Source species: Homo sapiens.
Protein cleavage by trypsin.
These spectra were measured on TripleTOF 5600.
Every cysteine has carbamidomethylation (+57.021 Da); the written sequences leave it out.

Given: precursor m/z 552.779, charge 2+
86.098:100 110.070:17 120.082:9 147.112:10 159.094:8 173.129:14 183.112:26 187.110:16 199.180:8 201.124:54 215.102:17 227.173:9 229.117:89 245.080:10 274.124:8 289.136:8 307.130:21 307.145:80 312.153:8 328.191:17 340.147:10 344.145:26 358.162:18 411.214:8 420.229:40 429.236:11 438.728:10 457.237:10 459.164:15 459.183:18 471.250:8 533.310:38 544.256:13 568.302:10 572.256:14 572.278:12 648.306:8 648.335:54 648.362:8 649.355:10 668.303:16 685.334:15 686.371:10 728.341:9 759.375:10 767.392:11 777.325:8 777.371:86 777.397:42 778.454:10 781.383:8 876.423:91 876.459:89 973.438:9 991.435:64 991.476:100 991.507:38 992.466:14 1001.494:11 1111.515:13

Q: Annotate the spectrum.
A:
mz,ion
86.098,immonium L/I
147.112,y1
187.110,internal DV-CO
201.124,a2
215.102,internal DV
229.117,b2
274.124,internal LC
307.145,y2
328.191,b3
340.147,internal EDI-H2O
344.145,internal DVE
358.162,internal EDI
420.229,y3
429.236,a4
438.728,y7^2
457.237,b4
533.310,y4
572.256,b5
648.335,y5
685.334,b6
759.375,y6-H2O
777.371,y6
876.459,y7
991.476,y8

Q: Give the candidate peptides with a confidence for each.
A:
  IDVEDILCK | 99%

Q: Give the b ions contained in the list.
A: b2, b3, b4, b5 and b6.

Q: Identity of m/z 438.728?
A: m/z 438.728 is due to y7^2, that is, the last 7 residues (VEDILCK), charge 2+.

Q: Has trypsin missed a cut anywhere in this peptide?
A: Missed cleavages: none.